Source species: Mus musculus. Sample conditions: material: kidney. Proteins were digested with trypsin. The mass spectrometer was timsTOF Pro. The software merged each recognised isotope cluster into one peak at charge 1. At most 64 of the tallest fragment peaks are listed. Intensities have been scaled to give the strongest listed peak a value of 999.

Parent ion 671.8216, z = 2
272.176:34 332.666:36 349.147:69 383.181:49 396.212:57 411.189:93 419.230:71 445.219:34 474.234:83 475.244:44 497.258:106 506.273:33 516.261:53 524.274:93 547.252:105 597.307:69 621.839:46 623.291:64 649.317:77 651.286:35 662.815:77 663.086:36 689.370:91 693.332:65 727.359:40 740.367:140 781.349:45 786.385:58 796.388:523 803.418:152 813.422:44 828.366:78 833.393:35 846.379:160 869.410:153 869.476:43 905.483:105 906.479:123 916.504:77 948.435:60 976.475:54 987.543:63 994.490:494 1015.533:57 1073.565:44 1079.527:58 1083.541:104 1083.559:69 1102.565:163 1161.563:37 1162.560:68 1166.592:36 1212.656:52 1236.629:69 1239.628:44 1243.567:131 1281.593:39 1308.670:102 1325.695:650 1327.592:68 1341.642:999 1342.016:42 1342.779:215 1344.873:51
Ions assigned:
506.273 y4
740.367 y6
869.410 y7
1083.541 y8
1243.567 y9
474.234 b3
662.815 precursor-H2O^2
Top hit: VC(cam)K(hib)EFSSPFR, toss-up